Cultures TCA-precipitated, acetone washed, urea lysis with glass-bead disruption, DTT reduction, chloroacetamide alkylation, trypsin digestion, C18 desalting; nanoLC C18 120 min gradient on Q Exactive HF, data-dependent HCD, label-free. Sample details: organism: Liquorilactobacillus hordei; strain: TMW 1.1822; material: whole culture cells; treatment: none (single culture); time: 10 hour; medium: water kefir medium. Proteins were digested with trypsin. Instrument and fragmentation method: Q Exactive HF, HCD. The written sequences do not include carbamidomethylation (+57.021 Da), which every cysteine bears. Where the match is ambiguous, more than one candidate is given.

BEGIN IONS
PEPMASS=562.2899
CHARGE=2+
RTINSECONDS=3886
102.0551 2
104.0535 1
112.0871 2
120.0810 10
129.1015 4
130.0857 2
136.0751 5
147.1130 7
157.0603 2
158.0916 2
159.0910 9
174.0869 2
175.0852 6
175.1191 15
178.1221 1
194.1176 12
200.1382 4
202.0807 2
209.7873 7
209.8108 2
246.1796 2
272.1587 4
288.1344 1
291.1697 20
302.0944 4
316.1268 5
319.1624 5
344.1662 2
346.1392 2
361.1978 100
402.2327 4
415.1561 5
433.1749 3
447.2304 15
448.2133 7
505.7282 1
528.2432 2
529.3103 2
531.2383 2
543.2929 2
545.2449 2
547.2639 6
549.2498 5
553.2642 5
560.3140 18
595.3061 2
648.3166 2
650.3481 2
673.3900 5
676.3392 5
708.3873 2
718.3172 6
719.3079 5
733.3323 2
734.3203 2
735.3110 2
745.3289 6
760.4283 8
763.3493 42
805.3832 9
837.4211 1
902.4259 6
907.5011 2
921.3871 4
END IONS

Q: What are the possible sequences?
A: ESFSIISQGR, probability 99%

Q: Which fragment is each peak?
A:
mz,ion
102.0551,a(1)
112.0871,Imm-R-NH3
120.0810,Imm-F
158.0916,y(1)-NH3
175.1191,y(1)
346.1392,b(3)-H2O
433.1749,b(4)-H2O
447.2304,y(4)
543.2929,y(5)-NH3
560.3140,y(5)
673.3900,y(6)
760.4283,y(7)
907.5011,y(8)

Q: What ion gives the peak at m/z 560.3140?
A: mz=560.3140; ion=y(5); description=the last 5 residues (ISQGR), charge 1+

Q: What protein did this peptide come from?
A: Chromosome partition protein Smc (smc, A0A3Q8CDM5, Liquorilactobacillus hordei), residues 136 to 145.